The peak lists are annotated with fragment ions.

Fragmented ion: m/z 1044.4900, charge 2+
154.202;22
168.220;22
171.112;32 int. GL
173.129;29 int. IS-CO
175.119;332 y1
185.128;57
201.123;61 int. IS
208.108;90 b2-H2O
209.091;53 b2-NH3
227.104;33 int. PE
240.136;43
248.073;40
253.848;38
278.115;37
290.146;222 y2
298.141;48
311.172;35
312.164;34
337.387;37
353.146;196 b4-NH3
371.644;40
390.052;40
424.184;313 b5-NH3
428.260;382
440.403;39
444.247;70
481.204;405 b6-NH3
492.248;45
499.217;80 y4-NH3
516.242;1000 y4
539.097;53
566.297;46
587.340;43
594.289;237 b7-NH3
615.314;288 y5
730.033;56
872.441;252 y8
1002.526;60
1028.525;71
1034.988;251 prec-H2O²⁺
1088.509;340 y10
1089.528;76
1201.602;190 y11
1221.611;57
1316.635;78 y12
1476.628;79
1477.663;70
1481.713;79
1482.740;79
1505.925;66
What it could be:
- QPSGAGLC(cam)DISEGTVVPEDR picked at isotope +1: 80%
- Q(deam)PSGAGLC(cam)DISEGTVVPEDR: 10%
Protein's organism: Homo sapiens | Observed mass: 2086.965 Da (M+1 peak)

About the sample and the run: Sample: Homo sapiens. Proteins were cut into peptides with trypsin. The spectra were recorded with HCD fragmentation.